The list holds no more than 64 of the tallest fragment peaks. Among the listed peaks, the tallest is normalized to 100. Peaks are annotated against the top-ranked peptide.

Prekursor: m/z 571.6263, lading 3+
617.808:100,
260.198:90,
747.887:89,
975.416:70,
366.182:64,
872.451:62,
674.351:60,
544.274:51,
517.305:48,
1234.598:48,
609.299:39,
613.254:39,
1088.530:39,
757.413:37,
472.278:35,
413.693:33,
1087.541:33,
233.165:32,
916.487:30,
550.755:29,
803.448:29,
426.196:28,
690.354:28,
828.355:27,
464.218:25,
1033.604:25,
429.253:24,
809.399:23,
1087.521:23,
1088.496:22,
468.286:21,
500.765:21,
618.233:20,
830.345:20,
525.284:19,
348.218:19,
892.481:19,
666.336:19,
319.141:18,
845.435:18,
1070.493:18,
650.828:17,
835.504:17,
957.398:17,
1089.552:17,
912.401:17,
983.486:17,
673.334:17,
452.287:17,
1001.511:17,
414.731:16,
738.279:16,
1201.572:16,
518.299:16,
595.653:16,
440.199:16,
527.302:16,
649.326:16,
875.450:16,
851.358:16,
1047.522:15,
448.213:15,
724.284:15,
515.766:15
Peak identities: [(260.20, "y2"), (472.28, "y4"), (872.45, "y7"), (1087.54, "y9"), (544.27, "y9^2+"), (617.81, "y10^2+"), (674.35, "y11^2+"), (747.89, "y12^2+"), (366.18, "b3"), (983.49, "y8-NH3"), (609.30, "y10-NH3^2+")]
Leading candidate: AFFLFSQDERPDIK [very strong, 99%]
Molecular formula: C80H117N19O23; Calculated monoisotopic mass: 1711.8570 Da; Explained intensity: 34%; Bonds covered: 7 of 13; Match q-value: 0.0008; Specificity: one end was not made by the enzyme

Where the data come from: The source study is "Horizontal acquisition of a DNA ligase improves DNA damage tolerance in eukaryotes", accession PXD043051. Species of origin: Adineta vaga. Conditions of this sample: material: whole animal soluble protein extract. Cleavage enzyme: trypsin. These spectra were measured on timsTOF Pro.